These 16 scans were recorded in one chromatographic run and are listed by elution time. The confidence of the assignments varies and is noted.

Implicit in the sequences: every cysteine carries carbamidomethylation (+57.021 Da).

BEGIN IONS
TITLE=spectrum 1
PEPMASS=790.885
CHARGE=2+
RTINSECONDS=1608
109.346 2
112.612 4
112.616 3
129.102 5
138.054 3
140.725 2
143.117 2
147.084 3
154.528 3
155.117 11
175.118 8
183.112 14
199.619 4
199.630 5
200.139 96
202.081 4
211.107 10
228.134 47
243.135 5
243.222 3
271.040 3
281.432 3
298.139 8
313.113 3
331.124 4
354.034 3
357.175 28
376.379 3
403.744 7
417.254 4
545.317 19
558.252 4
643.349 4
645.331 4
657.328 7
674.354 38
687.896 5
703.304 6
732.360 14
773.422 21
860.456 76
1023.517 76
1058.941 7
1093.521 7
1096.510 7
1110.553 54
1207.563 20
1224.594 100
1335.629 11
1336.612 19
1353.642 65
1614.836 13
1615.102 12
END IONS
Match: NLENSYSVEQNRK - secure
Matched intensity: 82%
Fragment assignments: {"y10": 1224.594, "a2": 200.139, "y7": 860.456, "y8": 1023.517, "y11": 1353.642, "y9": 1110.553, "b2": 228.134, "y5": 674.354, "b3": 357.175, "y6": 773.422, "y10-NH3": 1207.563, "y4": 545.317, "y11-NH3": 1336.612, "y11-H2O": 1335.629, "b2-NH3": 211.107, "y5-NH3": 657.328, "y9-NH3": 1093.521, "b6-H2O": 703.304, "y1-H2O": 129.102, "int. LE": 243.135, "b5": 558.252, "int. ENS": 331.124, "y3": 417.254, "int. NS": 202.081, "int. ENS-H2O": 313.113}

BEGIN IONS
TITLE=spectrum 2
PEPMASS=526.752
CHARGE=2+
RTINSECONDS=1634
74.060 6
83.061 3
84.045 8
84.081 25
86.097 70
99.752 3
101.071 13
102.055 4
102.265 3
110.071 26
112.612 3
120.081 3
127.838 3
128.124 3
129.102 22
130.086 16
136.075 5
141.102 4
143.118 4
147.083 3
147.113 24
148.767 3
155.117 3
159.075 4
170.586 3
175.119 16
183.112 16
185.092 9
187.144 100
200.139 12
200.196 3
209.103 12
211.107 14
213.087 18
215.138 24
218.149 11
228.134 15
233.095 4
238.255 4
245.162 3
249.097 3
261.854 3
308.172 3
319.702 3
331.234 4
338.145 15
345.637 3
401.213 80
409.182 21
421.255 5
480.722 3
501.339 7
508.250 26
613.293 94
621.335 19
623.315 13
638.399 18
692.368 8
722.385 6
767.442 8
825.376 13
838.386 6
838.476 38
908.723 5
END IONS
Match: LNPDPDPER - probable
Matched intensity: 35%
Fragment assignments: {"y5": 613.293, "y3": 401.213, "imm. L/I": 86.097, "y1": 175.119, "b2": 228.134, "b2-NH3": 211.107, "y7": 825.376, "a2": 200.139, "imm. E-H2O": 84.045, "imm. E": 102.055}
Further peaks fit a co-eluting peptide: TLAEHAVIAK, charge 2, m/z 526.81; its peaks: y1 147.113, b2 215.138, y2 218.149, y3 331.234, y5 501.339, b6 623.315, y6 638.399, b7 722.385, y7 767.442, y8 838.476

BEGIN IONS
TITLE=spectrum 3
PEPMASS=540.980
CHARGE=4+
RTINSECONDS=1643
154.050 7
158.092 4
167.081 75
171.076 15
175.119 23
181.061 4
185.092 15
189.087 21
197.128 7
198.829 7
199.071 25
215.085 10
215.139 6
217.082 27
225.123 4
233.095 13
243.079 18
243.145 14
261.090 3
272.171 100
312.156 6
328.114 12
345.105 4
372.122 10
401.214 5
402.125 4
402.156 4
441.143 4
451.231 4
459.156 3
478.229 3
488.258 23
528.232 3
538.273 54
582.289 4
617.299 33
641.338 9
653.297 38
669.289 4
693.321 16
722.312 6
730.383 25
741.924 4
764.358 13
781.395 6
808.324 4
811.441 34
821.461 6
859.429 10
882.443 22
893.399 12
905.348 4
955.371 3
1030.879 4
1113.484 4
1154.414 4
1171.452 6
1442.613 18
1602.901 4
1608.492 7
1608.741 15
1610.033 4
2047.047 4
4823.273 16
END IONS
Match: EMESELSENDDTKDHEPR - secure
Matched intensity: 37%
Fragment assignments: {"y2": 272.171, "y4": 538.273, "y5": 653.297, "y1": 175.119, "y7": 882.443, "b2-H2O": 243.079, "y12": 1442.613, "a2": 233.095, "b3-H2O": 372.122, "y6": 781.395, "y3": 401.214, "y11-H2O(2+)": 669.289, "y1-NH3": 158.092, "int. NDD": 345.105, "b4-H2O": 459.156, "b2": 261.090}
Further peaks fit a co-eluting peptide: KYADSQAELENAQR, charge 3, m/z 541.60; its peaks: b4 478.229, y4 488.258, y5 617.299, b6 693.321, y6 730.383, b7 764.358, y7 859.429, b8 893.399

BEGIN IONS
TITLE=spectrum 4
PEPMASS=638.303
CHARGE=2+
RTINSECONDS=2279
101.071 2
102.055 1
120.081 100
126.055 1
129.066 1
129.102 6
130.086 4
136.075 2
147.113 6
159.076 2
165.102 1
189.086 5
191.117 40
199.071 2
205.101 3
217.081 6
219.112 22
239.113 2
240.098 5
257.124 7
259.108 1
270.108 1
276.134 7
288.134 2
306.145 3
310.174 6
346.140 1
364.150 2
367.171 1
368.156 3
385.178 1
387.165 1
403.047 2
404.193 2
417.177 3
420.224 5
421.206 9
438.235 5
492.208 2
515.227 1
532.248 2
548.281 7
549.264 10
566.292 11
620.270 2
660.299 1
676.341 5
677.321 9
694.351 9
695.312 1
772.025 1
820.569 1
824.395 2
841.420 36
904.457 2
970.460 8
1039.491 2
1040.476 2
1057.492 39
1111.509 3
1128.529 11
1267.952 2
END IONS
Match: FASEFQQQYK - secure
Matched intensity: 88%
Fragment assignments: {"imm. F": 120.081, "a2": 191.117, "y8": 1057.492, "y6": 841.420, "b2": 219.112, "y4": 566.292, "y9": 1128.529, "y4-NH3": 549.264, "y5-NH3": 677.321, "y5": 694.351, "y7": 970.460, "int. FQ": 276.134, "y4-H2O": 548.281, "int. QQ": 257.124, "int. SE": 217.081, "y1": 147.113, "y2": 310.174, "y1-H2O": 129.102, "int. SE-CO": 189.086, "y3-H2O": 420.224, "y3": 438.235, "y1-NH3": 130.086, "b3": 306.145, "y9-NH3": 1111.509, "b4-H2O": 417.177, "b3-H2O": 288.134, "imm. Q": 101.071, "y6-NH3": 824.395, "int. SE-H2O": 199.071, "imm. Y": 136.075, "int. SEFQ": 492.208, "int. FQQ": 404.193, "int. SEF": 364.150, "int. FQQQ": 532.248, "y8-H2O": 1039.491, "int. AS": 159.076, "int. SEF-H2O": 346.140, "imm. E": 102.055}

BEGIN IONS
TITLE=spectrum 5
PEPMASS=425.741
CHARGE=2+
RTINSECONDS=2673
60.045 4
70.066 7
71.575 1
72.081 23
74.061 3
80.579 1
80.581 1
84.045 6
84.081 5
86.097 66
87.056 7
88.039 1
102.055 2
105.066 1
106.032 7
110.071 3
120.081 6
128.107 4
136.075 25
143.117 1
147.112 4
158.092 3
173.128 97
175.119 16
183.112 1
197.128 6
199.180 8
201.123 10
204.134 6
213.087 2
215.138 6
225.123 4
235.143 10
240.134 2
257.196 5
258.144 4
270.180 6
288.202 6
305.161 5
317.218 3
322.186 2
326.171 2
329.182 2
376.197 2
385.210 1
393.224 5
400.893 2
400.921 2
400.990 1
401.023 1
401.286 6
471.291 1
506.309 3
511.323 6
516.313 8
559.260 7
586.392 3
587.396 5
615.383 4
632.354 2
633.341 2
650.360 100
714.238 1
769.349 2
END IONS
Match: SIGSLAFR - secure
Matched intensity: 60%
Fragment assignments: {"y6": 650.360, "a2": 173.128, "imm. L/I": 86.097, "y1": 175.119, "b2": 201.123, "imm. F": 120.081, "y2-NH3": 305.161, "y3": 393.224, "a1": 60.045, "b3": 258.144, "y1-NH3": 158.092, "y4": 506.309, "y6-H2O": 632.354, "y3-NH3": 376.197, "y2": 322.186, "b3-H2O": 240.134, "int. GSLA": 329.182, "b2-H2O": 183.112}

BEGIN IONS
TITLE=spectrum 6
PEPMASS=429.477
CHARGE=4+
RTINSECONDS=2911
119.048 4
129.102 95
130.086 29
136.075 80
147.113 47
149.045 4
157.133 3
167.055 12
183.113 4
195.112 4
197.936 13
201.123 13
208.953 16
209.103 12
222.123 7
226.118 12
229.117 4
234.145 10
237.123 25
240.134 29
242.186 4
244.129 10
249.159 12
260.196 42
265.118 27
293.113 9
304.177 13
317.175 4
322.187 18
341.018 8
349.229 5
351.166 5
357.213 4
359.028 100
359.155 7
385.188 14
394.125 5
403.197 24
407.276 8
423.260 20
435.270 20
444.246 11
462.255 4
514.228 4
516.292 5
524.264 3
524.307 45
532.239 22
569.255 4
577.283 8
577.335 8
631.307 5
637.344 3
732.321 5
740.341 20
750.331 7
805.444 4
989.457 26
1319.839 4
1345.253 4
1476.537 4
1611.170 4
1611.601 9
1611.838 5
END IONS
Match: EKYEVDKDIATYIK - probable
Matched intensity: 49%
Fragment assignments: {"y1-H2O": 129.102, "imm. Y": 136.075, "y1": 147.113, "y4": 524.307, "y2": 260.196, "b2-H2O": 240.134, "y1-NH3": 130.086, "b8-H2O": 989.457, "b3-H2O": 403.197, "b4-H2O": 532.239, "y3": 423.260, "y5-H2O": 577.335, "int. DKD": 359.155, "b5-H2O": 631.307, "y7-H2O": 805.444, "y2-H2O": 242.186, "int. KDI": 357.213}
Further peaks fit a co-eluting peptide: HALIIYDDLSK, charge 3, m/z 429.90; its peaks: b2 209.103, y2 234.145, b3 322.187, b4 435.270, y4 462.255, y5 577.283, y6 740.341

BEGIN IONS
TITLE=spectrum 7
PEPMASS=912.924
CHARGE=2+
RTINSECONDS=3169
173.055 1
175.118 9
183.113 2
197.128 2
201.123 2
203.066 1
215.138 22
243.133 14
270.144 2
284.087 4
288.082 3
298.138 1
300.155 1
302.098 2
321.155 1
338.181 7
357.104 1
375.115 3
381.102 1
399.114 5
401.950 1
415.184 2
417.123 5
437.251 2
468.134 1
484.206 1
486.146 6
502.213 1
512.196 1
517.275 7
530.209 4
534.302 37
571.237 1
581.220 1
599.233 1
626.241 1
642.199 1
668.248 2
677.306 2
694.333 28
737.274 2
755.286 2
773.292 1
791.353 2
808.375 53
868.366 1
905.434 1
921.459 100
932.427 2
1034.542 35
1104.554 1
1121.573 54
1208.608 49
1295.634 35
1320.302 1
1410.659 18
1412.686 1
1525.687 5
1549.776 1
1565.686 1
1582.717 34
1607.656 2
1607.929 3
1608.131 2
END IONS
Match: LEGDDSSSILNCPVYR - secure
Matched intensity: 93%
Fragment assignments: {"y7": 921.459, "y9": 1121.573, "y6": 808.375, "y10": 1208.608, "y4": 534.302, "y11": 1295.634, "y8": 1034.542, "y14": 1582.717, "y5": 694.333, "a2": 215.138, "y12": 1410.659, "b2": 243.133, "y1": 175.118, "y2": 338.181, "y4-NH3": 517.275, "y13": 1525.687, "int. EGDD": 417.123, "int. EGD-H2O": 284.087, "b5": 530.209, "int. GDDS": 375.115, "int. GDD": 288.082, "int. PV": 197.128, "b4": 415.184, "y3": 437.251, "y6-NH3": 791.353, "int. EGD": 302.098, "int. SI-H2O": 183.113, "y5-NH3": 677.306, "int. SI": 201.123, "y14-NH3": 1565.686, "b8-H2O": 773.292, "b6-H2O": 599.233, "b5-H2O": 512.196, "y2-NH3": 321.155, "int. GD": 173.055, "b3": 300.155, "a5": 502.213, "int. DS": 203.066, "y9-NH3": 1104.554}

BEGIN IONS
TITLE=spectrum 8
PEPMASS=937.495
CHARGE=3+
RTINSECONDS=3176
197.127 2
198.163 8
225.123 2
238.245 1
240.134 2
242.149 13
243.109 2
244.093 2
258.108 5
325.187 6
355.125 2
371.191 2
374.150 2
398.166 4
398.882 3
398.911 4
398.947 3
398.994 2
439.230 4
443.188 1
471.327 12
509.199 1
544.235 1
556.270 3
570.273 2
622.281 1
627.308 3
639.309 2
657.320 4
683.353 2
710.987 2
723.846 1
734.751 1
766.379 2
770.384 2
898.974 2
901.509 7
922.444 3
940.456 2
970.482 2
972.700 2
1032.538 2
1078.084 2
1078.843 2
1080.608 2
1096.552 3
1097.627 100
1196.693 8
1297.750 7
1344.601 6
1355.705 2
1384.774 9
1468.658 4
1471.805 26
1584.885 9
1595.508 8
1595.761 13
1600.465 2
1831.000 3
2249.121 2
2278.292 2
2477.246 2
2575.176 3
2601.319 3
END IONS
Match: IQENATPVQNMLSSTVPVNSTQPVKK - probable
Matched intensity: 68%
Fragment assignments: {"y10": 1097.627, "y14": 1471.805, "b2": 242.149, "y4": 471.327, "y13": 1384.774, "y15": 1584.885, "y11": 1196.693, "y8": 901.509, "y12": 1297.750, "int. PVQ": 325.187, "int. QE": 258.108, "b6": 657.320, "int. PVQN": 439.230, "int. PVNSTQ": 627.308, "b5": 556.270, "b2-NH3": 225.123, "int. PV": 197.127, "int. PVQNML": 683.353, "y10-NH3": 1080.608, "b3": 371.191, "int. QNM": 374.150, "b6-H2O": 639.309, "int. QN": 243.109, "int. EN": 244.093, "int. QENA": 443.188}

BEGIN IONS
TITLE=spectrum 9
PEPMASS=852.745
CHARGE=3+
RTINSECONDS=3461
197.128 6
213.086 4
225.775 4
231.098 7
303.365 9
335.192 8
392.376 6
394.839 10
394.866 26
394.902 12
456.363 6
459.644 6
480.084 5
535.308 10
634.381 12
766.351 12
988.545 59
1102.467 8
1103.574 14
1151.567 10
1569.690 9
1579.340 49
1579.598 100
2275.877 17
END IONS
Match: DTQNHGLSEQTEIDPAWVTVTSK - probable
Matched intensity: 28%
Fragment assignments: {"y9": 988.545, "y10": 1103.574, "y6": 634.381, "b7": 766.351, "y5": 535.308, "y3": 335.192}

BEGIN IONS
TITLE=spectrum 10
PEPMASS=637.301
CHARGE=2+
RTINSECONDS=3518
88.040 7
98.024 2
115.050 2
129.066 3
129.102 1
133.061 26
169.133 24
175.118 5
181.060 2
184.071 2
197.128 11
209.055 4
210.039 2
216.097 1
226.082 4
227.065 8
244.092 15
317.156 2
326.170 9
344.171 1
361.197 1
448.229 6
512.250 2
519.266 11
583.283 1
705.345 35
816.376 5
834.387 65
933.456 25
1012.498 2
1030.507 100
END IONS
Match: DQPVEWASWR - secure
Matched intensity: 88%
Fragment assignments: {"y8": 1030.507, "y6": 834.387, "y5": 705.345, "y7": 933.456, "int. PV-CO": 169.133, "b2": 244.092, "y4": 519.266, "int. PV": 197.128, "int. PVE": 326.170, "b2-NH3": 227.065, "a1": 88.040, "y3": 448.229, "y1": 175.118, "y6-H2O": 816.376, "b2-H2O": 226.082, "y8-H2O": 1012.498, "int. PVEW": 512.250, "a2": 216.097, "y2-NH3": 344.171, "y2": 361.197, "int. PVEWA": 583.283}

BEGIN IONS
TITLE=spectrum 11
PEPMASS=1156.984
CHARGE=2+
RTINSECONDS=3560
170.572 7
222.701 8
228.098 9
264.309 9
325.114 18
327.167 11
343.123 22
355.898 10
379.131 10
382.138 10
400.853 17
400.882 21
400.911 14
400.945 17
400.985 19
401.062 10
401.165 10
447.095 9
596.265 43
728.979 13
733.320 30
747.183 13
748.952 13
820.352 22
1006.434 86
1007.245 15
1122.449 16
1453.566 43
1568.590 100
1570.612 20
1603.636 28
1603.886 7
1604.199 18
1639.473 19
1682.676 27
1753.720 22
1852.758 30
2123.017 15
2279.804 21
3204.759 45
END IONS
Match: DGTSVTAIDSNMDWSHNFCR - probable
Matched intensity: 39%
Fragment assignments: {"y12": 1568.590, "y7": 1006.434, "y11": 1453.566, "y4": 596.265, "y5": 733.320, "b4-H2O": 343.123, "y6": 820.352}

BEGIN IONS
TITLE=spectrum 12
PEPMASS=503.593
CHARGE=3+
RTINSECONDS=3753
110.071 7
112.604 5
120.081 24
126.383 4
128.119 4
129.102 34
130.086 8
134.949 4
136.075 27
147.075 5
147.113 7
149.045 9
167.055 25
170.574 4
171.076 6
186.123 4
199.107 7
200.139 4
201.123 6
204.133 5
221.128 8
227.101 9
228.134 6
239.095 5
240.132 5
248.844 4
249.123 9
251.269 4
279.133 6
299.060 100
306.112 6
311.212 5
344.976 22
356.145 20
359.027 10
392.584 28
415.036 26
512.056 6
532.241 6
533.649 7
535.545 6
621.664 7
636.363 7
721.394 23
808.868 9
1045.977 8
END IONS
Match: TFAPEEISAM[+15.9949]VLGK - probable
Matched intensity: 22%
Fragment assignments: {"y1-H2O": 129.102, "imm. F": 120.081, "y7": 721.394, "b2": 249.123, "a2": 221.128, "y1-NH3": 130.086, "y1": 147.113, "y2": 204.133, "y2-H2O": 186.123}

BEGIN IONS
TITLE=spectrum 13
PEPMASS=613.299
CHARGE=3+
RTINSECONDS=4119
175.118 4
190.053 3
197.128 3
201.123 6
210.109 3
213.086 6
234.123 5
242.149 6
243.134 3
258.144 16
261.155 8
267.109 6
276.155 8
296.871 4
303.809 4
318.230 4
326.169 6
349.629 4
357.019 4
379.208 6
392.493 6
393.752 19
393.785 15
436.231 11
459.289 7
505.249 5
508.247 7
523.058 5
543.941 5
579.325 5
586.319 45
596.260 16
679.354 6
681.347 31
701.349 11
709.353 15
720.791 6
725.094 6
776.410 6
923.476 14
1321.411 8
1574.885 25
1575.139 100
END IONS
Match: NHLACIWEIDPDINK - probable
Matched intensity: 30%
Fragment assignments: {"y5": 586.319, "a6": 681.347, "b5": 596.260, "b6": 709.353, "b4": 436.231, "y6": 701.349, "y2": 261.155, "int. IDP": 326.169, "b4-NH3(2+)": 210.109}

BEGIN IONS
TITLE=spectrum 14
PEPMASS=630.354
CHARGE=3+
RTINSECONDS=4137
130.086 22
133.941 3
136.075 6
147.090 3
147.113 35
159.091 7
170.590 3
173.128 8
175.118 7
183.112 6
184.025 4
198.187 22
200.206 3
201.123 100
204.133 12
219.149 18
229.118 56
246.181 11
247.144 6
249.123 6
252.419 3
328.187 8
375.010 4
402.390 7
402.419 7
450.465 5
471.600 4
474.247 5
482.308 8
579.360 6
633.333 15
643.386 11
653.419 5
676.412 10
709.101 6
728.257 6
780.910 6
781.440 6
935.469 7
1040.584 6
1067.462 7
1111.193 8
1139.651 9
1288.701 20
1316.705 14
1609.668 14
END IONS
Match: DLVFEGPFVRPVTSVVK - probable
Matched intensity: 52%
Fragment assignments: {"a2": 201.123, "b2": 229.118, "y1": 147.113, "y1-NH3": 130.086, "int. VF-CO": 219.149, "y12(2+)": 643.386, "y2": 246.181, "b3": 328.187, "y3(2+)": 173.128, "int. VF": 247.144, "y14(2+)": 781.440}

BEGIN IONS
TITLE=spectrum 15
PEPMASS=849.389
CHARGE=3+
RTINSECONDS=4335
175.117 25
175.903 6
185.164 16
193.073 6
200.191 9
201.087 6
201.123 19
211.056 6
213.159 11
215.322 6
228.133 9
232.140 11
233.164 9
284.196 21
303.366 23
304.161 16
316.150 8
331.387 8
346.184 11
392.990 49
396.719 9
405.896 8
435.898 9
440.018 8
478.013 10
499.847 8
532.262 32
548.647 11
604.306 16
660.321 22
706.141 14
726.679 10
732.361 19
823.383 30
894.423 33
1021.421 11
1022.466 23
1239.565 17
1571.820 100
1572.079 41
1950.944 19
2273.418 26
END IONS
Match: SLDSTDVFILDM[+15.9949]GNQAYQWNGR - probable
Matched intensity: 25%
Fragment assignments: {"y7": 894.423, "y4": 532.262, "y6": 823.383, "y1": 175.117, "y5": 660.321, "b2": 201.123, "y2": 232.140, "y3": 346.184, "b3": 316.150}

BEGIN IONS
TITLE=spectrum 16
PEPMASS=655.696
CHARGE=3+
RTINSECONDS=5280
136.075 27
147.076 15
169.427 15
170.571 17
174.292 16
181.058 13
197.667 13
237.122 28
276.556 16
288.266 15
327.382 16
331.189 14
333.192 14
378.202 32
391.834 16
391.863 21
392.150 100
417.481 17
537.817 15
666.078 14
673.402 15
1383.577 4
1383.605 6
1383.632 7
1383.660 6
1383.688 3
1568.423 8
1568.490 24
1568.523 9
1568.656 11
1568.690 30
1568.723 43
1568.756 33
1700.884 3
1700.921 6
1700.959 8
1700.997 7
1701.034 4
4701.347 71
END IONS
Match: TYLIIPELANEIYVWK - uncertain
Fragment assignments: {"b3": 378.202, "a2": 237.122, "imm. Y": 136.075, "y2": 333.192, "y14": 1700.959}

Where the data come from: This sample is of Schistosoma mansoni origin. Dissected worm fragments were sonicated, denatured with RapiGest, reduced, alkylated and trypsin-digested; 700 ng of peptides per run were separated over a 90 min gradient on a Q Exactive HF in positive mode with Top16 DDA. Sample conditions: material: esophageal fragment of adult worm; time: adult, 45 days after mouse infection. Digestion was done with trypsin. Acquisition instrument: Q Exactive HF.